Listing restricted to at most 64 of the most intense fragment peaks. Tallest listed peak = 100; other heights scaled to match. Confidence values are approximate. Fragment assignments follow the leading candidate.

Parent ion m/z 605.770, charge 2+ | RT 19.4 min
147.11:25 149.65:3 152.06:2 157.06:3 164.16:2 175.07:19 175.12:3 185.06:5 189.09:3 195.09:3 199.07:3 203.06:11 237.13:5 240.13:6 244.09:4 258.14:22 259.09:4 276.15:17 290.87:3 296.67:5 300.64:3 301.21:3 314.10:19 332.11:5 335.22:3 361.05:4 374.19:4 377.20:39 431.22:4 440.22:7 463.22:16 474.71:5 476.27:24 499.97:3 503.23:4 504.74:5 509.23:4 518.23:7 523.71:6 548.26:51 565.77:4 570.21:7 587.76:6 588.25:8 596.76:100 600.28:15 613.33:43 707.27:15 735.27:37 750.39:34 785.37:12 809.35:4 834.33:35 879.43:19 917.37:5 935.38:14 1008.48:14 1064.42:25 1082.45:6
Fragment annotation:
  147.11 y1
  175.07 a2
  185.06 b2-H2O
  203.06 b2
  237.13 int(HV)
  258.14 y2-H2O
  259.09 int(EE)
  276.15 y2
  314.10 b3-H2O
  332.11 b3
  374.19 int(HHV)
  377.20 y3
  431.22 y7-H2O++
  440.22 y7++
  476.27 y4
  503.23 int(EHHV)
  504.74 y8++
  523.71 b9-H2O++
  548.26 y9++
  596.76 precursor-H2O++
  613.33 y5
  707.27 a6
  735.27 b6
  750.39 y6
  834.33 b7
  879.43 y7
  917.37 b8-H2O
  935.38 b8
  1008.48 y8
  1064.42 b9
Best hit: DSEEHHVTEK
Probability correct: 0.99
PTMs: none; Backbone bonds with an ion: 9 of 9; Observed mass: 1209.525 Da; Stretches of unproven order: none

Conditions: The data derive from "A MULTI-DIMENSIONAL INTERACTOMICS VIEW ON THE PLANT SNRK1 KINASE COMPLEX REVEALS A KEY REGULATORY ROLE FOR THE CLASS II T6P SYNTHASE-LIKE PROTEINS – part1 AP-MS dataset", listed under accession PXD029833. Sample from Arabidopsis thaliana. Cleaved with trypsin.